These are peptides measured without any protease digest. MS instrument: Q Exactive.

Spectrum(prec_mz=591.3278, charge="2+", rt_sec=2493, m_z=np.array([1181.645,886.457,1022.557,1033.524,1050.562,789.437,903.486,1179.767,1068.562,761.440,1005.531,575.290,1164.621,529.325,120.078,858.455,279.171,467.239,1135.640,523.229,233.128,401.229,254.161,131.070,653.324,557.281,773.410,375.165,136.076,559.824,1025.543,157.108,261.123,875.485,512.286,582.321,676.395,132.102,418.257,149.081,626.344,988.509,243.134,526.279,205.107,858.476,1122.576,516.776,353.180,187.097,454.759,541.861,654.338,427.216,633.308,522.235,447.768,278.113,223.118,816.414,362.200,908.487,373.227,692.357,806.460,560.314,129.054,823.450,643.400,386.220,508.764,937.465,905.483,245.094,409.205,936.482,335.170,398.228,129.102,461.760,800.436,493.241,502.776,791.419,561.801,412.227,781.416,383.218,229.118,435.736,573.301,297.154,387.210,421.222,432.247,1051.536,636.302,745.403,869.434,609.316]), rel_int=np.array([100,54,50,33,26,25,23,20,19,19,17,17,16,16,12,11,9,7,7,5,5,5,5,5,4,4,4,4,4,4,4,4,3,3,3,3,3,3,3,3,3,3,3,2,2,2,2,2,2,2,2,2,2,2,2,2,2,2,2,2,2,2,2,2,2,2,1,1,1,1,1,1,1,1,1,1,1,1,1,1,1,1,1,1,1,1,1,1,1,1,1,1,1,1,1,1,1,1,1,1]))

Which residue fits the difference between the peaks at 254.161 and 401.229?
Delta = 147.068; match: phenylalanine (F) (residue mass 147.068).

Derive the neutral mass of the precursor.
Subtract 1.00728 from the m/z and multiply the result by 2: 1180.641 Da.

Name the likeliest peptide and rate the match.
RPFKPYNFL
Conf.: 0.99

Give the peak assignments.
mz,ion
132.102,y1
136.076,Imm-Y
254.161,b2
279.171,y2
375.165,int. PYN
383.218,b3-H2O
386.220,b6-H2O 2+
401.229,b3
516.776,b8-H2O 2+
522.235,int. PYNF
529.325,b4
582.321,parent-H2O 2+
636.302,y5-NH3
653.324,y5
781.416,y6
789.437,b6
875.485,a7
886.457,b7-NH3
903.486,b7
1022.557,a8
1025.543,y8
1033.524,b8-NH3
1050.562,b8
1181.645,parent

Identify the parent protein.
Phenylalanine--tRNA ligase alpha subunit (FARSA, Q9Y285), residues 205 to 213.

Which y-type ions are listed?
y1, y2, y5, y6 and y8.

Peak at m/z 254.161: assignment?
That peak, m/z 254.161, is b2: the first 2 residues (RP), charge 1+.

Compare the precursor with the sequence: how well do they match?
Theoretical m/z = 591.3269, thus error = +1.5 ppm.